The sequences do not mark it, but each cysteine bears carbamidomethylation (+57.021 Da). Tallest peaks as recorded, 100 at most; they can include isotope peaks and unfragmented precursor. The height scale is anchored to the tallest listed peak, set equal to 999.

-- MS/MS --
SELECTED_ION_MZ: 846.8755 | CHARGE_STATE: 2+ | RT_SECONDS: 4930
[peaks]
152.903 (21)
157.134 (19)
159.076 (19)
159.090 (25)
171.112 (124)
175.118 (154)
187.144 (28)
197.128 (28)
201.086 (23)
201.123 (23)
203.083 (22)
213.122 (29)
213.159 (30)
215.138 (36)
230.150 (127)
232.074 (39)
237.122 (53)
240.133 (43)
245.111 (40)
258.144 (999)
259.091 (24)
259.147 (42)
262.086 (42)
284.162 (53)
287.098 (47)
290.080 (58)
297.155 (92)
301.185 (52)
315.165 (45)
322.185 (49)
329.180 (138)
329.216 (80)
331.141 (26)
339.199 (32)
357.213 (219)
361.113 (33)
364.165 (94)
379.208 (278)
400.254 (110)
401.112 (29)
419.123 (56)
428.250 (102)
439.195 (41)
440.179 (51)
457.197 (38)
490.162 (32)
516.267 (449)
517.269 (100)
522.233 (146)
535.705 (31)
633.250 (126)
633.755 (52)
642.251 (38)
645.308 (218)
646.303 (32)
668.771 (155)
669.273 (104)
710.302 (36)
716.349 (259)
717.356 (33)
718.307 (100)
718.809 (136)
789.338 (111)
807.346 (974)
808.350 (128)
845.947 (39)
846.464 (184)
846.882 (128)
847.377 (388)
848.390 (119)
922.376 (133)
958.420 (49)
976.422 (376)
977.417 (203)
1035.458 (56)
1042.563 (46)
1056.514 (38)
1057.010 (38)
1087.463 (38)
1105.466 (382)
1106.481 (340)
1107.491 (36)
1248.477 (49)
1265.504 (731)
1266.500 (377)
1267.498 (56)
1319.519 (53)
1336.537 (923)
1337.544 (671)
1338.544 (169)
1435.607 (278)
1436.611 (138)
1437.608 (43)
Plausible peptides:
#1 SGIVACEEMAEHGFR, confident, 99%
Share of listed intensity explained: 68%
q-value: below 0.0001
Organism: Ruegeria pomeroyi
Measured neutral mass: 1691.736 Da
Ion assignments: 175.118 is y1, 201.086 is internal AE, 203.083 is internal MA, 213.159 is internal IV, 230.150 is a3, 232.074 is internal AC, 240.133 is b3-18, 258.144 is b3, 259.091 is internal EE, 259.147 is b3 13C, 262.086 is internal CE-28, 290.080 is internal CE, 322.185 is y2, 329.216 is a4, 331.141 is internal VAC, 339.199 is b4-18, 357.213 is b4, 379.208 is y3, 400.254 is a5, 401.112 is internal CEE-18, 419.123 is internal CEE, 428.250 is b5, 490.162 is internal ACEE, 516.267 is y4, 517.269 is y4 13C, 633.250 is y10^2+, 633.755 is y10^2+ 13C, 645.308 is y5, 668.771 is y11^2+, 669.273 is y11^2+ 13C, 716.349 is y6, 717.356 is y6 13C, 718.307 is y12^2+, 718.809 is y12^2+ 13C, 958.420 is y8-18, 976.422 is y8, 977.417 is y8 13C, 1087.463 is y9-18, 1105.466 is y9, 1248.477 is y10-17, 1265.504 is y10, 1266.500 is y10 13C, 1267.498 is y10 13C2, 1319.519 is y11-17, 1336.537 is y11, 1337.544 is y11 13C, 1338.544 is y11 13C2, 1435.607 is y12, 1436.611 is y12 13C, 1437.608 is y12 13C2
Another precursor seems to contribute: GLGNDMALDPGMGTCGK [z=2] - 171.112 is b2, 364.165 is y3, 522.233 is y5, 807.346 is y8, 922.376 is y9, 1035.458 is y10

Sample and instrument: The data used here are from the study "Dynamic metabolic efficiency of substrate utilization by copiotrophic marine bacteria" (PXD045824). Species in the dataset: Alteromonas macleodii and Ruegeria pomeroyi DSS-3. Sample details: strain: DSS-3; material: cells; medium: acetate. Proteolysis: trypsin. Mass spectrometer used: Orbitrap Fusion.